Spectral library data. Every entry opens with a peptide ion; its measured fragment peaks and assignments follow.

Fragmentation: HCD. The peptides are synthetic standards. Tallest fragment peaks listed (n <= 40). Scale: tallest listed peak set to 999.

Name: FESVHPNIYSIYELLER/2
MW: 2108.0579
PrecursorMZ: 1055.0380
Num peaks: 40
110.071 114 Imm-H
175.119 62 y1
235.119 37 internal HP
243.117 112
277.119 41 b2
324.167 38 internal SVH
346.139 55 b3-H2O
364.150 55 b3
435.223 30
445.208 66 b4-H2O
530.329 54 y4
555.258 28
572.283 338 a5
582.268 74 b5-H2O
600.278 739 b5
755.402 49 y12^2
811.369 28 b7
814.926 147 y13-H2O^2
815.426 166 y13-NH3^2
822.438 40 y6
823.931 325 y13^2
873.473 31 y14^2
873.968 46 y14^2+i
916.982 169 y15^2
924.457 77 b8
925.448 28
935.524 26 y7
982.001 35
1022.548 70 y8
1037.525 37
1046.026 56 precursor-H2O^2
1046.529 200 precursor-NH3^2
1087.534 35 b9
1185.619 110 y9
1298.702 36 y10
1412.736 63 y11
1509.796 999 y12
1646.860 71 y13
1647.854 84 y13+i
1866.779 33
Confidence: secure